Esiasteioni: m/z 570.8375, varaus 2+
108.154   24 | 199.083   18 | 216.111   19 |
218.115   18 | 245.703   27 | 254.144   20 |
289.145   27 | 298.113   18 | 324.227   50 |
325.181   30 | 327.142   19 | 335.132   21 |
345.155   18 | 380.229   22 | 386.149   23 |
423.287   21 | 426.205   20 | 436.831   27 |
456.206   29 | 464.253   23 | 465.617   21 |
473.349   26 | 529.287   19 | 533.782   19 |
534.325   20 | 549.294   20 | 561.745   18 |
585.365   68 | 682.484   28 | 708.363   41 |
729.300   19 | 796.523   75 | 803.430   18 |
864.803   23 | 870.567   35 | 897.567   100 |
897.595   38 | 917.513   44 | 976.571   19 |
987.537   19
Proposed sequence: [Carbamidomethyl]-WTNIPLLVK - 0.30
Measured neutral mass: 1139.660 Da
Identified fragments:
a1 216.11
internal IPL 324.23
b2-H2O 327.14
b2 345.16
y6 682.48
y7 796.52
y8 897.57
b8-H2O 976.57

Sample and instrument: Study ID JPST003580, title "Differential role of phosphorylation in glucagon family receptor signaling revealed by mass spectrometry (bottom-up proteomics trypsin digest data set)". The sample was sourced from Homo sapiens. Conditions of this sample: strain: FreeStyle 293-F; material: cells; treatment: vehicle (DMSO); time: 10 min. Proteins were proteolysed with trypsin.